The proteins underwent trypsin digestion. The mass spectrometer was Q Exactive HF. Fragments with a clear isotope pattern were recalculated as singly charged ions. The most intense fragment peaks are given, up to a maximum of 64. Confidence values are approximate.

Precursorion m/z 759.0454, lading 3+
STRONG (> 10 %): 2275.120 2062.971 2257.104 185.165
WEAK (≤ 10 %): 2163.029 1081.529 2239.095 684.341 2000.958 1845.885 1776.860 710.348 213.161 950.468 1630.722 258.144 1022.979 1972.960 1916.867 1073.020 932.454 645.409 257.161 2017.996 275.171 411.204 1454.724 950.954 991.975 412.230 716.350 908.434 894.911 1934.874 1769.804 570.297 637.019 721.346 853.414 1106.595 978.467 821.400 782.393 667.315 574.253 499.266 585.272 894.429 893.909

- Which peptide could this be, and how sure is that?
  IVYLRPGYGSSSSSHNASHQK
ID confidence: almost certain

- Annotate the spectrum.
  a2 at 185.17 | b2 at 213.16 | y2-H2O at 257.16 | y2-NH3 at 258.14 | y2 at 275.17 | y7 2+ at 411.20 | y3 at 412.23 | y4 at 499.27 | y5 at 570.30 | y11 2+ at 585.27 | b5 at 645.41 | y6-NH3 at 667.32 | y6 at 684.34 | y20 3+ at 721.35 | y7 at 821.40 | b16 2+ at 853.41 | y17 2+ at 893.91 | y8 at 908.43 | b18 2+ at 932.45 | y18 2+ at 950.47 | b19-H2O 2+ at 991.98 | y19-H2O 2+ at 1022.98 | y20-NH3 2+ at 1073.02 | y20 2+ at 1081.53 | b10 at 1106.60 | b14 at 1454.72 | y16 at 1630.72 | y17-NH3 at 1769.80 | b17 at 1776.86 | b18-H2O at 1845.89 | a19 at 1972.96 | b19 at 2000.96 | y19 at 2062.97 | parent at 2275.12